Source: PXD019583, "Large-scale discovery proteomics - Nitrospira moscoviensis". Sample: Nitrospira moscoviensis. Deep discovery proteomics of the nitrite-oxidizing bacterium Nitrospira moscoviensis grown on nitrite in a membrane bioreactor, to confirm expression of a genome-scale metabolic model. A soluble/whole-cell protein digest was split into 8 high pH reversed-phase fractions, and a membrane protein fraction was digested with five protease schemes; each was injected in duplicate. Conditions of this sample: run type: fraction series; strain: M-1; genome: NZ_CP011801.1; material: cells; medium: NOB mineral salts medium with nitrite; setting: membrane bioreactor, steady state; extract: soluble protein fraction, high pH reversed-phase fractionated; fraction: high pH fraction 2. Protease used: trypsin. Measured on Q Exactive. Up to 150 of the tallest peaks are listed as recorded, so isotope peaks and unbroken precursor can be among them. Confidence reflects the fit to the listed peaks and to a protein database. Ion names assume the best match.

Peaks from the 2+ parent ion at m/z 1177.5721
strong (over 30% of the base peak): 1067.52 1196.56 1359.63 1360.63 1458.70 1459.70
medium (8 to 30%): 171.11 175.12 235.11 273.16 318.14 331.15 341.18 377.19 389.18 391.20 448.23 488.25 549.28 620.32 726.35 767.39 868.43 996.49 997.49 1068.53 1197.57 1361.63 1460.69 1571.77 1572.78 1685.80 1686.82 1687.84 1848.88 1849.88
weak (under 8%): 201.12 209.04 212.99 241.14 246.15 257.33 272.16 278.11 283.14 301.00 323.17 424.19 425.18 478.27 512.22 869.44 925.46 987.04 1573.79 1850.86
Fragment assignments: 171.11 [b2], 175.12 [y1], 201.12 [VT internal], 235.11 [SF internal], 246.15 [y2], 272.16 [b3], 278.11 [YN internal], 341.18 [b4-H2O], 377.19 [y3], 391.20 [YNL internal], 425.18 [FYN internal], 448.23 [y4], 488.25 [b5-H2O], 549.28 [y5], 620.32 [y6], 767.39 [y7], 868.43 [y8], 869.44 [y8+i], 996.49 [y9], 997.49 [y9+i], 1067.52 [y10], 1068.53 [y10+i], 1196.56 [y11], 1197.57 [y11+i], 1359.63 [y12], 1360.63 [y12+i], 1361.63 [y12+2i], 1458.70 [y13], 1459.70 [y13+i], 1571.77 [y14], 1572.78 [y14+i], 1573.79 [y14+2i], 1685.80 [y15], 1686.82 [y15+i], 1848.88 [y16], 1849.88 [y16+i]
Suggested sequence: AVTSFYNLVYEAQTFATAMAR
Estimated probability: 99%
Molecular formula: C107H160N26O32S; Theoretical neutral mass: 2353.1413 Da; Error: -4.9 ppm; Cleavages seen: 18 of 20; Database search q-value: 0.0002; Source protein: Uncharacterized protein (NITMOv2_0252, A0A0K2G6U1); Protein's organism: Nitrospira moscoviensis; Observed mass: 2353.130 Da; Residues the ladder does not order: A1-V2, S4-F5